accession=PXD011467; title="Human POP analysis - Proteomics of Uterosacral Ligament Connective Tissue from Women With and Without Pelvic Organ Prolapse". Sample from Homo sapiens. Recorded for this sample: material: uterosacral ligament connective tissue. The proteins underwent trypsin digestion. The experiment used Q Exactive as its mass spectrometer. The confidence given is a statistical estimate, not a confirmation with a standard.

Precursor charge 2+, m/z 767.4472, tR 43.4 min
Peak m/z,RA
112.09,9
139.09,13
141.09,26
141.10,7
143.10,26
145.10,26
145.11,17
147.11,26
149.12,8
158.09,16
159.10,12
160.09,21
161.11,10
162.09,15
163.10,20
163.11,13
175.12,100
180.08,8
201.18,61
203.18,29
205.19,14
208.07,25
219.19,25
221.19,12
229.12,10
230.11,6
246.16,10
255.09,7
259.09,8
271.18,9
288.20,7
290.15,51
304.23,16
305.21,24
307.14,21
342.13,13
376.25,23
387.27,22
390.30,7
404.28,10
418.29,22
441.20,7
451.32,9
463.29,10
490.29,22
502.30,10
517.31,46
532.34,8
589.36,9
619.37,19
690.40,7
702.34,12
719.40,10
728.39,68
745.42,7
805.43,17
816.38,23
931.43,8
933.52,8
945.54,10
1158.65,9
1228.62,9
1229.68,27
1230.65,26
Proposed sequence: [+304.2054]-ANVTVLDTQIR
Confidence: 0.99
Alternatives: none close
Chemical formula: C59[13C]7H116N19[15N]O21; Precursor mass error: -2.0 ppm; Explained intensity: 31%; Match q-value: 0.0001; Measured neutral mass: 1532.880 Da; Residues the ladder does not order: L6-D7, T8-Q9
Fragment matches: y1 175.12 | y2 288.20 | y4 517.31 | y6 745.42 | y8 945.54 | y10 1158.65 | b1 376.25 | b2 490.29 | b3 589.36 | b4 690.40 | y1-NH3 158.09 | y2-NH3 271.18 | y6-NH3 728.39 | b9-NH3 1229.68 | immonium R-NH3 112.09